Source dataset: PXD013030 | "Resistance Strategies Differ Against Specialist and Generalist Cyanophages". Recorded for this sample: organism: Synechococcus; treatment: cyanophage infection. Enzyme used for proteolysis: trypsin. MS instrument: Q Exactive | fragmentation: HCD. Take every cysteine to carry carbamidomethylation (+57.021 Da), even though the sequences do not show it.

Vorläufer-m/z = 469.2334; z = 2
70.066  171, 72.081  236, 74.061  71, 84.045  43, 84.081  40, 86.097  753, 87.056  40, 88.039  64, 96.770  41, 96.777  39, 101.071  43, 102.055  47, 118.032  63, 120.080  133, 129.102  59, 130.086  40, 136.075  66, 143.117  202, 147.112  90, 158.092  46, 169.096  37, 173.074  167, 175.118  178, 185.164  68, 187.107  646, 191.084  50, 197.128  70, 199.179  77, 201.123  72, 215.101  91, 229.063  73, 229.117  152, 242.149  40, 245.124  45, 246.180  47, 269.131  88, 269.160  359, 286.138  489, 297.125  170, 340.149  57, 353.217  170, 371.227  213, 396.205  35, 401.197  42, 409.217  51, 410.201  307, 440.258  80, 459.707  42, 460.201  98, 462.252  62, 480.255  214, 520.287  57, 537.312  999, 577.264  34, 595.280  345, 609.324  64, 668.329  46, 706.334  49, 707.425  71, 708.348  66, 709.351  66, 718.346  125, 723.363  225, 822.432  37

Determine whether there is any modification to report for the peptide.
The answer is no.

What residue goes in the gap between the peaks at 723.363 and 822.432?
The separation is 99.069, consistent with valine (V) at residue mass 99.068.

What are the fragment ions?
- 147.112: y_1 +K
- 246.180: y_2 +V
- 462.252: y_4 +SE
- 609.324: y_5 +F
- 723.363: y_6 +N
- 822.432: y_7 +V
- 215.101: b_2 +DV
- 129.102: y_1-H2O
- 130.086: y_1-NH3
- 706.334: y_6-NH3
- 88.039: a_1
- 187.107: a_2
- 72.081: V immonium
- 84.045: E-H2O immonium
- 84.081: K-NH3 immonium
- 87.056: N immonium
- 102.055: E immonium
- 120.080: F immonium

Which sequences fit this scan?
{"DVNFSEVK": "99%"}

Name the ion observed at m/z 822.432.
The signal at m/z 822.432 is annotated y_7: the last 7 residues (VNFSEVK), charge 1+.

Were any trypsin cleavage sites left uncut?
None were missed.